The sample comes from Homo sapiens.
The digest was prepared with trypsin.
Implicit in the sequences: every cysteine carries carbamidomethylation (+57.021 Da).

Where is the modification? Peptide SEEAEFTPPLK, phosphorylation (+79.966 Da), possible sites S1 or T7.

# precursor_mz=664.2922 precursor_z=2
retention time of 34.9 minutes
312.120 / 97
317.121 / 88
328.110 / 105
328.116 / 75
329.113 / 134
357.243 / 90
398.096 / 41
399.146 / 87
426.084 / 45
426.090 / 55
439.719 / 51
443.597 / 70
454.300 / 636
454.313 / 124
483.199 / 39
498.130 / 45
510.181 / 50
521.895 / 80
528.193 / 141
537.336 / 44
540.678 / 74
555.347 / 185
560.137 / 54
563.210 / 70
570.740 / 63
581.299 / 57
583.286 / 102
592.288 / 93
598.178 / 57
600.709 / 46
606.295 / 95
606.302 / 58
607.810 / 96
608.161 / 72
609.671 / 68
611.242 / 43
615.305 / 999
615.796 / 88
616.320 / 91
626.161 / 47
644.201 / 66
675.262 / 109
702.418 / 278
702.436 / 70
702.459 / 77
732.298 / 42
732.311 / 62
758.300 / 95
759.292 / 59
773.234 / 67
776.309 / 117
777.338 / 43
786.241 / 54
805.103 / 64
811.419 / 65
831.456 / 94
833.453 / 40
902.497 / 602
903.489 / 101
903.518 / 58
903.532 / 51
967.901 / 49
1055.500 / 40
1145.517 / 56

The modification is on S1: S[+79.9663]EEAEFTPPLK. For y5 at 555.347, y6 at 702.418 and y8 at 902.497, S1 gives a match and placement on T7 gives none.

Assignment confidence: 99%
Fragment ions:
615.305,p-H3PO4^2+
454.300,y4
902.497,y8
702.418,y6
555.347,y5
528.193,b5-H3PO4
776.309,b7-H3PO4
675.262,b6-H3PO4
831.456,y7
357.243,y3
399.146,b4-H3PO4
328.116,b3-H3PO4
608.161,b5-H2O
773.234,b6
426.090,b3
626.161,b5
537.336,y5-H2O
398.096,a3